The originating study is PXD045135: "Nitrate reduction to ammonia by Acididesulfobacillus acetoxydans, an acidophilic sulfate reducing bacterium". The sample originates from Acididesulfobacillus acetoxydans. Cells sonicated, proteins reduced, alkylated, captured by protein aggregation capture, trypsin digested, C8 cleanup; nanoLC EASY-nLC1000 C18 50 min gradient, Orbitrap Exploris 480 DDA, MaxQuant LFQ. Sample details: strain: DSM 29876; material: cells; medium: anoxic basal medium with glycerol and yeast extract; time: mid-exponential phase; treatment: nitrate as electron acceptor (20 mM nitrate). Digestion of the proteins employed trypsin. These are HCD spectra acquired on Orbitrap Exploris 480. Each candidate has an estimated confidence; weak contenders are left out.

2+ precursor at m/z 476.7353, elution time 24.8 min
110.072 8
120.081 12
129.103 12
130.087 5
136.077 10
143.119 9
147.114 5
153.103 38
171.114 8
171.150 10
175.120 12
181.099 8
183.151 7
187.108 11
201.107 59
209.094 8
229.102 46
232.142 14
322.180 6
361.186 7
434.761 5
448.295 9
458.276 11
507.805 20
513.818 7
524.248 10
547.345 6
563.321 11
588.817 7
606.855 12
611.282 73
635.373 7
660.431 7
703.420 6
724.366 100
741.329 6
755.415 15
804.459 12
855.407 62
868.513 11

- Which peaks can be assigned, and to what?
  imm(Y): 136.077
y1: 175.120
a2: 201.107
b2: 229.102
y2: 232.142
y3: 361.186
y4: 524.248
y5: 611.282
y6: 724.366
y7: 855.407

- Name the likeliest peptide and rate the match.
  PMISYEGR
Probability: 99%
Not ruled out: none

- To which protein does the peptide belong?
  Xylose isomerase (xylA, A0A8S0W9H5), residues 9 to 16.

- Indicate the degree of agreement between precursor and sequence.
  The error is +8.0 ppm relative to the theoretical m/z of 476.7315.

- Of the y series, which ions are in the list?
  y1, y2, y3, y4, y5, y6 and y7.

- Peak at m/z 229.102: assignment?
  Peak at m/z 229.102, assigned b2: the first 2 residues (PM), charge 1+.